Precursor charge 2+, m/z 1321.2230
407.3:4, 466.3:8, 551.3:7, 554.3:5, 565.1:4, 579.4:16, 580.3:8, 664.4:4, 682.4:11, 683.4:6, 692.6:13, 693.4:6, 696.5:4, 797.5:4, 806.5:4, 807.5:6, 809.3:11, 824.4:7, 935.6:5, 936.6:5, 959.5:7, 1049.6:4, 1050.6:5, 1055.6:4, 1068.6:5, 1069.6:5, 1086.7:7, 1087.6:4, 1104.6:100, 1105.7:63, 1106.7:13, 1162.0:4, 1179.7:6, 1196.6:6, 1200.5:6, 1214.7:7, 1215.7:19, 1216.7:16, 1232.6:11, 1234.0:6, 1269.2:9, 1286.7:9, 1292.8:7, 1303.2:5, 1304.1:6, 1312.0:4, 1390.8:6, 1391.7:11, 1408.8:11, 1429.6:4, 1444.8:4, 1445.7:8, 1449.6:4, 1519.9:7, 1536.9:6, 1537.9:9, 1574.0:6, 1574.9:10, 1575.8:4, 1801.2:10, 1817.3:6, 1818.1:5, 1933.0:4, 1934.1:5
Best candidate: QILQILDQDELVQPPLDKFPYK via the M+1 peak (90%)
Intensity explained: 69% | Bond coverage: 9 of 21 | Protein: SWI/SNF global transcription activator complex subunit SWP82 (SWP82, P43554) | Species: Saccharomyces cerevisiae | Measured neutral mass: 2640.431 Da (M+1 peak) | Order not fixed by the main ion series: Q1-D7, Q8-D9, L11-V12, P14-L16, P20-K22
Ions assigned:
407.3 → y3
466.3 → b4-NH3
554.3 → y4
579.4 → b5-NH3
580.3 → b5-NH3 isotope
664.4 → y5-H2O
682.4 → y5
683.4 → y5 isotope
692.6 → b6-NH3
693.4 → b6-NH3 isotope
797.5 → y6
806.5 → b7-H2O
807.5 → b7-NH3
824.4 → b7
935.6 → b8-NH3
1049.6 → b9-H2O
1050.6 → b9-NH3
1086.7 → y9-H2O
1104.6 → y9
1105.7 → y9 isotope
1179.7 → b10-NH3
1196.6 → b10
1214.7 → y10-H2O
1215.7 → y10-NH3
1216.7 → y10-NH3 isotope
1232.6 → y10
1292.8 → b11-NH3
1312.0 → parent-H2O(2+)
1390.8 → b12-H2O
1391.7 → b12-NH3
1408.8 → b12
1444.8 → y12
1519.9 → b13-NH3
1536.9 → b13
1574.0 → y13

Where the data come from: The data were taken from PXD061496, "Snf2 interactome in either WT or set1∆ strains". This one is from Saccharomyces cerevisiae. Experimental condition: material: Snf2-GFP affinity purification; extract: GFP nanobody pull-down, in-gel trypsin digest. Digestion was done with trypsin. MS instrument: Orbitrap Fusion. Fragment tolerance: 0.5 m/z.